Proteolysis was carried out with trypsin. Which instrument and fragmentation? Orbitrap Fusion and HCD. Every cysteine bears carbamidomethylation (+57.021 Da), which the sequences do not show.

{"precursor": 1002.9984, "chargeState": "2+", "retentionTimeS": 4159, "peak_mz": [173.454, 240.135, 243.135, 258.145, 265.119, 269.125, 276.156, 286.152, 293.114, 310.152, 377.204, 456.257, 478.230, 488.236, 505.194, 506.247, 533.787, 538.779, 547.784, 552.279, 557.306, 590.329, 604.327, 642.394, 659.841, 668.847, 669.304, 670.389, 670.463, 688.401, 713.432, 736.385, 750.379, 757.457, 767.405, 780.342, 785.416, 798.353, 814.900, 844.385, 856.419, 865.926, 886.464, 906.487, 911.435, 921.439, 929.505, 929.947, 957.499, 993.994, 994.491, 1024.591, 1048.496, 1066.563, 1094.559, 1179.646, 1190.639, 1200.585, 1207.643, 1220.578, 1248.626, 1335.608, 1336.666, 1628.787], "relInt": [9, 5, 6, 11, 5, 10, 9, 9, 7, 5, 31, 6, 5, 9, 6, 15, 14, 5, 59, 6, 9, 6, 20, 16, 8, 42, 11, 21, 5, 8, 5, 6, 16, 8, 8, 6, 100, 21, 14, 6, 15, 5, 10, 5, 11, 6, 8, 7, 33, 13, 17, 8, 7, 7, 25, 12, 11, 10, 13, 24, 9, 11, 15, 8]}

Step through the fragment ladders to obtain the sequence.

The precursor is at m/z 1002.9984, its charge is 2+, and its neutral mass is 2003.982 Da.

We read the y series from the C-terminus, starting from water plus a proton (19.018):
y2 276.156: +257.138 = possibly E + K, or R + T (order not shown)
y3 377.204: +101.048 = T
y4 506.247: +129.043 = E
y5 669.304: +163.057 = Y
y6 798.353: +129.049 = E
y7 911.435: +113.082 = L/I
y8 1048.496: +137.061 = H
y10 1220.578: +172.082 = possibly A + T (order not shown)
y11 1335.608: +115.030 = possibly D
From the last y ion to the whole peptide (MH+): 669.38 = an unresolved gap

From a start of one proton (1.007), the b ions read from the N-terminal end:
b2 286.152: +285.145 = possibly E + R, or V + W (order not shown)
b4 456.257: +170.105 = possibly A + V, or G + L/I (order not shown)
b5 557.306: +101.049 = T
b6 670.389: +113.083 = L/I
b7 785.416: +115.027 = possibly D
b8 886.464: +101.048 = T
b9 957.499: +71.035 = A
b10 1094.559: +137.060 = H
b11 1207.643: +113.084 = L/I
b 1628.787: +421.144 = an unresolved gap
Beyond the last b ion, up to the whole peptide (MH+, less water): 358.19 = an unresolved gap

That gives [285.145 Da][170.105 Da]TL[115.027 Da]TAHLEYET[257.138 Da]; these steps do not settle the rest. Read L as L or I.

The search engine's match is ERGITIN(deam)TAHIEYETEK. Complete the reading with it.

285.145: ER, 285.144 by calculation
170.105: GI, 170.106 by calculation
115.027: N(deam), 115.027 by calculation
257.138: EK, 257.138 by calculation
Calculated mass 2003.980 Da; observed 2003.982 Da.

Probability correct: 99%
Labelled peaks: {"b7": 785.416, "b10++": 547.784, "b12++": 668.847, "b9": 957.499, "y3": 377.204, "b10": 1094.559, "y10": 1220.578, "b6": 670.389, "y6": 798.353, "b11++": 604.327, "prec-NH3++": 994.491, "b13++": 750.379, "a6": 642.394, "y4": 506.247, "b15-H2O++": 856.419, "b14++": 814.900, "b11": 1207.643, "prec-H2O++": 993.994, "a11": 1179.646, "y5": 669.304, "y7": 911.435, "y2-H2O": 258.145, "y11": 1335.608, "b2-NH3": 269.125, "b8": 886.464, "y4-H2O": 488.236, "b5": 557.306, "b2": 286.152, "y2": 276.156, "a9": 929.505, "b12-H2O++": 659.841, "b7-H2O": 767.405, "b14": 1628.787, "y8": 1048.496, "b16++": 929.947, "a10": 1066.563, "int. EY": 293.114, "b16-NH3++": 921.439, "int. IE": 243.135, "y6-H2O": 780.342, "b4": 456.257, "int. TAH": 310.152, "b10-H2O++": 538.779, "int. EY-CO": 265.119}